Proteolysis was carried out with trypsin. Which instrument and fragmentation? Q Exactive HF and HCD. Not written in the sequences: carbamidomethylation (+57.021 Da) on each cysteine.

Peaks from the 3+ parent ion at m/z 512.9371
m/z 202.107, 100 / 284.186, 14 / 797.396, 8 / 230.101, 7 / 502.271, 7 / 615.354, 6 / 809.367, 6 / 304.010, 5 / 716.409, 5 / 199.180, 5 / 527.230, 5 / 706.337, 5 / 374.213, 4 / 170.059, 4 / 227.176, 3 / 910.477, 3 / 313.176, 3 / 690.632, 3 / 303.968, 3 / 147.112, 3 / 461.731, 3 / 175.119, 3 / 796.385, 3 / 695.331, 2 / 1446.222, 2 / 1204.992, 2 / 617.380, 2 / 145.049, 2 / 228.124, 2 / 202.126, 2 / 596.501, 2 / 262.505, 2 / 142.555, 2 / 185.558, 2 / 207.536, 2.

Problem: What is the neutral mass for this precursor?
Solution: Neutral mass = 3 × (m/z − 1.00728) = 1535.789 Da.

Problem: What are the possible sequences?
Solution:
- HEM(+15.99)LPANLLQAQR (very strong, 99%)

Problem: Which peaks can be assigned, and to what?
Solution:
175.119  y1
374.213  y3
461.731  b8 2+
502.271  y4
527.230  b4
615.354  y5
695.331  b6
809.367  b7

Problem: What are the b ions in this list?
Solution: b4, b6, b7 and b8.